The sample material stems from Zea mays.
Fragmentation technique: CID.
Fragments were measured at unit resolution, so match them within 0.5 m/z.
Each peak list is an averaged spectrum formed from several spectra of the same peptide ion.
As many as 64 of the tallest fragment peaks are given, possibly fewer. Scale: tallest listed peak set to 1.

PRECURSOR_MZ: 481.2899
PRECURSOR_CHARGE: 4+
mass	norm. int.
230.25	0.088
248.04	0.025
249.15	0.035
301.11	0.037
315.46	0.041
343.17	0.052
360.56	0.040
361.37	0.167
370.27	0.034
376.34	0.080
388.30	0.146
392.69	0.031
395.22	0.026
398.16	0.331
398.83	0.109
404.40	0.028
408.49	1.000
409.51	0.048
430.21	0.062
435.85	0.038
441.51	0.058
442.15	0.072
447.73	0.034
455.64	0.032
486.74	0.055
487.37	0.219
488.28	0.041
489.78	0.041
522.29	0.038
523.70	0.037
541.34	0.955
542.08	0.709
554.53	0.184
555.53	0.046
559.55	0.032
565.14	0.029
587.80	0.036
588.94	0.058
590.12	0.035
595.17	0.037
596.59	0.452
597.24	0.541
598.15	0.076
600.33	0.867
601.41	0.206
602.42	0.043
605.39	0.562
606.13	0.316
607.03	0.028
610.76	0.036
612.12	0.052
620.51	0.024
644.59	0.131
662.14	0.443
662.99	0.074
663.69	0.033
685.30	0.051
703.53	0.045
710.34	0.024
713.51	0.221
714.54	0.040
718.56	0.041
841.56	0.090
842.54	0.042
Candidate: (tmt)-ASVLIQHEWRPK(tmt) - 0.99
Modifications: a TMT 6/10/11-plex tag on the N-terminus and a TMT 6/10/11-plex tag on K12
Elemental formula: C83[13C]8H146N22[15N]2O21
Matched intensity: 56%
Residues the ladder does not order: A1-S2, H7-E8, W9-P11
Peak annotations: 361.37 is y6+++; 370.27 is b2-H2O+; 376.34 is y1+; 388.30 is b2+; 408.49 is y4++; 487.37 is b3+; 488.28 is b3+ 13C; 541.34 is y6++; 554.53 is b8++; 600.33 is b4+; 601.41 is b4+ 13C; 605.39 is y7++; 662.14 is y8++; 713.51 is b5+; 714.54 is b5+ 13C; 718.56 is y9++; 841.56 is b6+; 842.54 is b6+ 13C